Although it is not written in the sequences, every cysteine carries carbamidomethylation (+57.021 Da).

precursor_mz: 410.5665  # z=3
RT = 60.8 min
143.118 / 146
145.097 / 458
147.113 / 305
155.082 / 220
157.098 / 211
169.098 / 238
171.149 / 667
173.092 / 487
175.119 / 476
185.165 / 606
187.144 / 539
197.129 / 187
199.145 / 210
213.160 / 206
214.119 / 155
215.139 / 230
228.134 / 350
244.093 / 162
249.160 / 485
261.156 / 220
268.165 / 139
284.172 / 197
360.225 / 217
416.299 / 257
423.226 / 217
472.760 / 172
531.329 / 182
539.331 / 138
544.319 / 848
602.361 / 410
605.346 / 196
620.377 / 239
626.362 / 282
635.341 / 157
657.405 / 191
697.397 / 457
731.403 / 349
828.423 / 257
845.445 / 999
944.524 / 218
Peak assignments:
- 175.12: y1 +R
- 416.30: y3 +KL
- 531.33: y4 +D
- 602.36: y5 +A
- 731.40: y6 +E
- 845.45: y7 +N
- 423.23: y7^2
- 944.52: y8 +V
- 472.76: y8^2
- 173.09: b2 +AT
- 828.42: y7-17
- 155.08: b2-18
- 268.17: b3-18
- 145.10: a2
Peptide: ATLVNEADKLR
Confidence in the match: 99%
Formula: C52H92N16O18; Calculated monoisotopic mass: 1228.6776 Da; Intensity explained: 38%; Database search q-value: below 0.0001; From protein: Aminopeptidase N (Anpep, P15684); Residues: 818-828; Measured neutral mass: 1228.678 Da

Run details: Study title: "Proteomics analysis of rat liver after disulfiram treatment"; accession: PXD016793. The sample under study is from Rattus norvegicus. Experimental condition: strain: Sprague-Dawley; material: liver; treatment: none (standard diet alone); dose: 0 mg/kg body weight; medium: standard diet; time: 12 weeks. Protease: trypsin. Spectra were acquired by HCD fragmentation; the instrument was Q Exactive.